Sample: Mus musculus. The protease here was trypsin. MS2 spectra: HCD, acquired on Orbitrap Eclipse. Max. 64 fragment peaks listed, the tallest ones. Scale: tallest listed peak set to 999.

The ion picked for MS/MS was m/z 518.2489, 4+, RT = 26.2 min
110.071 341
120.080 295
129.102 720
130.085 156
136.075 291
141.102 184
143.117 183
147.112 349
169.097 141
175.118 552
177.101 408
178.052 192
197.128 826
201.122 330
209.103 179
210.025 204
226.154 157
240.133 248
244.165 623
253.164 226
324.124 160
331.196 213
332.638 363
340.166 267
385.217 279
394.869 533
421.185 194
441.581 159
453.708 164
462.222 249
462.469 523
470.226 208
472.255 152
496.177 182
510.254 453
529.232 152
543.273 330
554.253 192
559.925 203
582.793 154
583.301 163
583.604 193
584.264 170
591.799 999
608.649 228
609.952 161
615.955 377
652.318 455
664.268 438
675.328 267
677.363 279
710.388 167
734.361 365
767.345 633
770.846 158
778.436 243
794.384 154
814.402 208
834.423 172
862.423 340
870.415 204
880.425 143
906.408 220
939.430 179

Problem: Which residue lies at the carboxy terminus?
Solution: Lysine (K).

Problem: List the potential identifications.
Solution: (pyro)-QLPAHDQDPSKC(cam)HELSPK
Reliability: secure, 99%

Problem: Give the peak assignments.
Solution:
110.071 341 imm H
120.080 295 none
129.102 720 y1-H2O
130.085 156 y1-NH3
136.075 291 none
141.102 184 none
143.117 183 none
147.112 349 y1
169.097 141 none
175.118 552 none
177.101 408 none
178.052 192 none
197.128 826 a2
201.122 330 none
209.103 179 none
210.025 204 none
226.154 157 y2-H2O
240.133 248 none
244.165 623 y2
253.164 226 none
324.124 160 none
331.196 213 y3
332.638 363 none
340.166 267 none
385.217 279 none
394.869 533 y10+++
421.185 194 PAHD internal
441.581 159 none
453.708 164 none
462.222 249 none
462.469 523 none
470.226 208 none
472.255 152 none
496.177 182 HDQD internal
510.254 453 none
529.232 152 none
543.273 330 y9++
554.253 192 none
559.925 203 y14+++
582.793 154 y10-H2O++
583.301 163 none
583.604 193 y15+++
584.264 170 none
591.799 999 y10++
608.649 228 none
609.952 161 none
615.955 377 y16+++
652.318 455 none
664.268 438 PAHDQD internal
675.328 267 none
677.363 279 none
710.388 167 y6
734.361 365 none
767.345 633 none
770.846 158 none
778.436 243 none
794.384 154 none
814.402 208 none
834.423 172 none
862.423 340 none
870.415 204 y7
880.425 143 none
906.408 220 none
939.430 179 none
Looks chimeric with: IRDWYQR, 2+, precursor 518.77. Ions: y1 175.118, b3 385.217, y4 652.318, b5 734.361, y5 767.345, b6 862.423